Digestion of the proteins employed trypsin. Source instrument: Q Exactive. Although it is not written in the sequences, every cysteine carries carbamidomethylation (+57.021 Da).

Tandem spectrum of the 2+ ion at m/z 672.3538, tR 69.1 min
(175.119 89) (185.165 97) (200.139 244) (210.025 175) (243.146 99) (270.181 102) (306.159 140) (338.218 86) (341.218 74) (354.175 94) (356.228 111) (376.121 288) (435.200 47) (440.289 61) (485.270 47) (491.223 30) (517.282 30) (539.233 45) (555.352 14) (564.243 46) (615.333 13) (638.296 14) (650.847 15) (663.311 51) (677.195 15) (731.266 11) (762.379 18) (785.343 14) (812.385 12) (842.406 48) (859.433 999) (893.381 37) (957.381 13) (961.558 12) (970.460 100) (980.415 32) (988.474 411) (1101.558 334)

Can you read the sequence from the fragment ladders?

Precursor neutral mass is 1342.693 Da (m/z 672.3538, charge state 2+).

y-ion series, C-terminus onward, starting at 19.018 (water plus a proton):
y1 175.119: +156.101 = R
y2 306.159: +131.040 = M
y3 435.200: +129.041 = E
y4 564.243: +129.043 = E
y5 663.311: +99.068 = V
y6 762.379: +99.068 = V
y7 859.433: +97.054 = P
y8 988.474: +129.041 = E
y9 1101.558: +113.084 = L/I
Step from the last y ion to MH+: 242.14 = possibly E + L/I, or K + N (order not shown)

b series, read from the N-terminus, beginning at a proton (1.007):
b2 243.146: +242.139 = possibly E + L/I, or K + N (order not shown)
b3 356.228: +113.082 = L/I
b4 485.270: +129.042 = E

The steps fix {242.139}LEPVVEEMR, where a mass stands for residues that they leave open. Mass does not tell L from I, so L stands for either.

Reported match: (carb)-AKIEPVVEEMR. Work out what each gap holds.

242.139 = (carb)-AK (calculated 242.138)
Calculated mass 1342.691 Da; observed 1342.693 Da.

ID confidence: 90%
Identified fragments: 175.119 y1 | 243.146 b2 | 306.159 y2 | 338.218 b3-H2O | 356.228 b3 | 435.200 y3 | 485.270 b4 | 564.243 y4 | 615.333 y10 2+ | 663.311 y5 | 762.379 y6 | 842.406 y7-NH3 | 859.433 y7 | 970.460 y8-H2O | 988.474 y8 | 1101.558 y9